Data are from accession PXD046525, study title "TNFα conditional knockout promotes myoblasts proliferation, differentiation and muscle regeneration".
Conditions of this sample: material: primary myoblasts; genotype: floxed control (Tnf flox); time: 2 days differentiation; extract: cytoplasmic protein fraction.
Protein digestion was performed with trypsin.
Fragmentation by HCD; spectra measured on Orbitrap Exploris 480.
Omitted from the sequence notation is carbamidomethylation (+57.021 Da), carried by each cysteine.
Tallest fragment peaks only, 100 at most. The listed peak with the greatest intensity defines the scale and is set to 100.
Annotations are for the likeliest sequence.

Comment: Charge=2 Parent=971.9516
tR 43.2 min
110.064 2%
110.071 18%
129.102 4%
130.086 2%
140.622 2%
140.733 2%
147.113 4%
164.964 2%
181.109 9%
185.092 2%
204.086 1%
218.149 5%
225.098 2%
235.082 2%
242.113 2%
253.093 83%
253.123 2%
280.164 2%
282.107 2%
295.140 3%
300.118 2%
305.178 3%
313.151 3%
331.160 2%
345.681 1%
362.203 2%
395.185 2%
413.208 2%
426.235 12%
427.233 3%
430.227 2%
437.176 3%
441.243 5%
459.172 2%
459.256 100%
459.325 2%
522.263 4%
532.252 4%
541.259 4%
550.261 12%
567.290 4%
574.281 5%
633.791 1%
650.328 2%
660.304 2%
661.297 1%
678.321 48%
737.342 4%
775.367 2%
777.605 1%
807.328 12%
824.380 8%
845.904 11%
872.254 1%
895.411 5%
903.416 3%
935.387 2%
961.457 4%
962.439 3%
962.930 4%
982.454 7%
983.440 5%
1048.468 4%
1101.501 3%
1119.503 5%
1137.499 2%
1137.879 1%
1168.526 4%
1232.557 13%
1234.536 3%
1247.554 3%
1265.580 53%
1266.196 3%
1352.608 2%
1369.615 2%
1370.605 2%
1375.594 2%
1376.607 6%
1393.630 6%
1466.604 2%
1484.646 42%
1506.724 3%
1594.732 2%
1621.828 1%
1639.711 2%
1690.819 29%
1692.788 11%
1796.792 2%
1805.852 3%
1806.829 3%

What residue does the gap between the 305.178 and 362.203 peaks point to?
The peaks are 57.025 apart, matching glycine (G) with residue mass 57.021.

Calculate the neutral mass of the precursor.
1941.889 Da; that is (m/z − 1.00728) times 2.

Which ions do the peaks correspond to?
m/z 147.113: y1
m/z 218.149: y2
m/z 305.178: y3
m/z 362.203: y4
m/z 459.256: y5
m/z 574.281: y6
m/z 737.342: y7
m/z 824.380: y8
m/z 895.411: y9
m/z 982.454: y10
m/z 1168.526: y11
m/z 1265.580: y12
m/z 1393.630: y13
m/z 1506.724: y14
m/z 1690.819: y16
m/z 845.904: y16^2+
m/z 1805.852: y17
m/z 903.416: y17^2+
m/z 253.093: b2
m/z 437.176: b4
m/z 550.261: b5
m/z 678.321: b6
m/z 775.367: b7
m/z 961.457: b8
m/z 1048.468: b9
m/z 1119.503: b10
m/z 1369.615: b12
m/z 1484.646: b13
m/z 1796.792: b17
m/z 129.102: y1-H2O
m/z 130.086: y1-NH3
m/z 441.243: y5-H2O
m/z 1247.554: y12-H2O
m/z 1376.607: y13-NH3
m/z 235.082: b2-H2O
m/z 532.252: b5-H2O
m/z 660.304: b6-H2O
m/z 661.297: b6-NH3
m/z 1101.501: b10-H2O
m/z 1352.608: b12-NH3
m/z 225.098: a2
m/z 522.263: a5
m/z 650.328: a6
m/z 962.930: p-H2O^2+
m/z 185.092: PS internal
m/z 242.113: PGS internal
m/z 282.107: DPS-H2O internal
m/z 300.118: DPS internal
m/z 313.151: PGSA internal
m/z 426.235: PSLQ internal
m/z 110.071: immonium H

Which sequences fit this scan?
HDPSLQPWSASYDPGSAK (prob. 99%)

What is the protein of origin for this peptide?
Carbonic anhydrase 3 (Ca3, P16015), residues 40 to 57.

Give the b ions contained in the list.
b2, b4, b5, b6, b7, b8, b9, b10, b12, b13 and b17.

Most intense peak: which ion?
The identity of the m/z 459.256 peak is y5: the last 5 residues (PGSAK), charge 1+.

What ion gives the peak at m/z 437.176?
The peak at m/z 437.176 is b4: the first 4 residues (HDPS), charge 1+.